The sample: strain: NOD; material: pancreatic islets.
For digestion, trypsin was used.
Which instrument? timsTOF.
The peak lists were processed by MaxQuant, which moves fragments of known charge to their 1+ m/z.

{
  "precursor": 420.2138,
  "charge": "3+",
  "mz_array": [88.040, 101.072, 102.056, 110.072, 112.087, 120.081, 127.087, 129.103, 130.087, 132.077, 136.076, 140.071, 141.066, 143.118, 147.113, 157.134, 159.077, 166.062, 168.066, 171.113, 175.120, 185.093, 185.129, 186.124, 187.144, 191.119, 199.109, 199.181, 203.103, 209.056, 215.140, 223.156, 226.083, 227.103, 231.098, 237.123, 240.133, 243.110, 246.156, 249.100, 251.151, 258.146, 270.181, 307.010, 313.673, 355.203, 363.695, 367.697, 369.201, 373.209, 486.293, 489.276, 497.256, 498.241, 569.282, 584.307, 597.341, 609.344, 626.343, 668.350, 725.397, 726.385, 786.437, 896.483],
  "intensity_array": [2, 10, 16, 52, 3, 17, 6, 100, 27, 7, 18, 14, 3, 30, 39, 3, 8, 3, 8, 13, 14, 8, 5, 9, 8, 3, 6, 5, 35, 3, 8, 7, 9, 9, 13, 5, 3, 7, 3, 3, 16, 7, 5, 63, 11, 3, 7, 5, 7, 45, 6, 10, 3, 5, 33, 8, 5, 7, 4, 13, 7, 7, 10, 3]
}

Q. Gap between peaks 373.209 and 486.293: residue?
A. Peak-to-peak difference 113.084; matches leucine or isoleucine (L/I), residue mass 113.084.

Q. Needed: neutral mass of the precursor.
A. From (m/z − 1.00728) × 3 we get 1257.620 Da.

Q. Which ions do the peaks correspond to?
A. 147.11: y(1), 373.21: y(3), 486.29: y(4), 786.44: y(7), 231.10: b(2), 129.10: y(1)-H2O, 130.09: y(1)-NH3, 258.15: y(2)-H2O, 896.48: y(8)-H2O, 203.10: a(2), 88.04: Imm-D, 101.07: Imm-Q, 102.06: Imm-E

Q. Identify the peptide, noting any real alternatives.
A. TENQDGKIPEK
Conf.: confident
Alternative assignments: none found

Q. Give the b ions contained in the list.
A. b2.

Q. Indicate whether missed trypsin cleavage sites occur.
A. missed=1; after K7.